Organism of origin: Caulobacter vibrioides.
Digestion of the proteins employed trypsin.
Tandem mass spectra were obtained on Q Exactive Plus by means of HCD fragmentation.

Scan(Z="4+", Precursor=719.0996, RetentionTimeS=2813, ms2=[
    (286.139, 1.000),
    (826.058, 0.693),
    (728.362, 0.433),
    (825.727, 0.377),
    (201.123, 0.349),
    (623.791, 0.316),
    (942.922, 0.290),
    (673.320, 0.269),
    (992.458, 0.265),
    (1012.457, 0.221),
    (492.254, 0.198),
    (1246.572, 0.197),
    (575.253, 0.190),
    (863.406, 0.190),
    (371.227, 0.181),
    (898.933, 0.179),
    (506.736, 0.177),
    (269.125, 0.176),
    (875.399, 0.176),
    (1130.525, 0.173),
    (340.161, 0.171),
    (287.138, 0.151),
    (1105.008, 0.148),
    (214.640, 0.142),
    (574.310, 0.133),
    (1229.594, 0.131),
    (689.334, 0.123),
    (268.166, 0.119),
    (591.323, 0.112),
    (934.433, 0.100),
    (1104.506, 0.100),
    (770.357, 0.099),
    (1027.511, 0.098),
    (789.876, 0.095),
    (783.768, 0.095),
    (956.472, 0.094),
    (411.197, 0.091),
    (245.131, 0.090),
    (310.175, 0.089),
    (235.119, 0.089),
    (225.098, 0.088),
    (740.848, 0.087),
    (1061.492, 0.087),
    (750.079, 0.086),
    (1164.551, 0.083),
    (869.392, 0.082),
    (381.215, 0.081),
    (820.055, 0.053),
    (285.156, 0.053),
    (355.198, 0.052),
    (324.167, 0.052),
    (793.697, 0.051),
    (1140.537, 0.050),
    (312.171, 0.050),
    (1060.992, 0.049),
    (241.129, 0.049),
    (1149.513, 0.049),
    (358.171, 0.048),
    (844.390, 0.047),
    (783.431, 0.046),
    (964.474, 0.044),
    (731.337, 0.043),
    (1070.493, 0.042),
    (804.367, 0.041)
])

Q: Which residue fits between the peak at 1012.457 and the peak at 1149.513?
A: The interval measures 137.056 and matches histidine (H), residue mass 137.059.

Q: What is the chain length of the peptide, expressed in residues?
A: A total of 25 residues.

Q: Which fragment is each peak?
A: 574.310 -> y(4), 689.334 -> y(5), 804.367 -> y(6), 875.399 -> y(7), 1012.457 -> y(8), 506.736 -> y(8)++, 1149.513 -> y(9), 575.253 -> y(9)++, 1246.572 -> y(10), 623.791 -> y(10)++, 673.320 -> y(11)++, 869.392 -> y(14)++, 942.922 -> y(15)++, 992.458 -> y(16)++, 1060.992 -> y(17)++, 1104.506 -> y(18)++, 825.727 -> y(21)+++, 863.406 -> y(22)+++, 286.139 -> b(3), 381.215 -> b(4)-H2O, 225.098 -> int. SH, 235.119 -> int. PH, 268.166 -> int. PAV, 324.167 -> int. VSH, 355.198 -> int. PAVS, 492.254 -> int. PAVSH, 591.323 -> int. PAVSHV, 826.058 -> y(21)+++ M+1, 1061.492 -> y(17)++ M+1, 1105.008 -> y(18)++ M+1

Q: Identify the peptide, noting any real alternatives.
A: GLDIPAVSHVFNYDVPHHADDYVHR
How sure: 0.99

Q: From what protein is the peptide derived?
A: DEAD-box ATP-dependent RNA helicase RhpA (rhlB, A0A0H3C8I9), residues 309 to 333.